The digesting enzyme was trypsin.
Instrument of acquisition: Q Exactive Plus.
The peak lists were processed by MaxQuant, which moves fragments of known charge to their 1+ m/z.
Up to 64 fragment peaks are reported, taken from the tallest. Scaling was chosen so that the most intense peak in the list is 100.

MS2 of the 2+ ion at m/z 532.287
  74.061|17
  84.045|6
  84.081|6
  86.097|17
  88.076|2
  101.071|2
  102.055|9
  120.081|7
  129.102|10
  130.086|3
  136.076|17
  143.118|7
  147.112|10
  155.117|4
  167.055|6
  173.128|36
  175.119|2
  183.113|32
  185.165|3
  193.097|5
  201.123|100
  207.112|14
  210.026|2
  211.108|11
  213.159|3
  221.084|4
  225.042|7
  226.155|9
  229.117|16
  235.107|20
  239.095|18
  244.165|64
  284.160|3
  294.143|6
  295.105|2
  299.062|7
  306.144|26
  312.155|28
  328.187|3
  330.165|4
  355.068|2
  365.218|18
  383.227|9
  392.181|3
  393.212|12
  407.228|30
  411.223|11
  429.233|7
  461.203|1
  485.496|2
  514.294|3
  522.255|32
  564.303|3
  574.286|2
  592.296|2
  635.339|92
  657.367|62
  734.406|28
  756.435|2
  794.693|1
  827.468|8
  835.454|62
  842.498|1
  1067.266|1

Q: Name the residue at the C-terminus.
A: K, lysine.

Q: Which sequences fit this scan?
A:
* EVTVIDYPK (confidence 99%)

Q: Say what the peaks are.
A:
  147.112 y_1
  244.165 y_2
  407.228 y_3
  522.255 y_4
  635.339 y_5
  734.406 y_6
  835.454 y_7
  229.117 b_2
  330.165 b_3
  429.233 b_4
  129.102 y_1-H2O
  130.086 y_1-NH3
  226.155 y_2-H2O
  211.108 b_2-H2O
  312.155 b_3-H2O
  411.223 b_4-H2O
  102.055 a_1
  201.123 a_2
  185.165 internal VI-CO
  213.159 internal VI
  328.187 internal VID
  392.181 internal IDY
  74.061 imm. T
  84.045 imm. E-H2O
  84.081 imm. K-NH3
  86.097 imm. L/I
  136.076 imm. Y

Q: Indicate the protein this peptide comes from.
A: PKD domain containing protein (Fjoh_1123, A5FKW5), residues 1009 to 1017.

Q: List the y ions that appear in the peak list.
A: y1, y2, y3, y4, y5, y6 and y7.

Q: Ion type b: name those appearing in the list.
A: b2, b3 and b4.

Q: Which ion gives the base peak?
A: m/z 201.123 is a_2: the first 2 residues (EV), charge 1+, minus CO.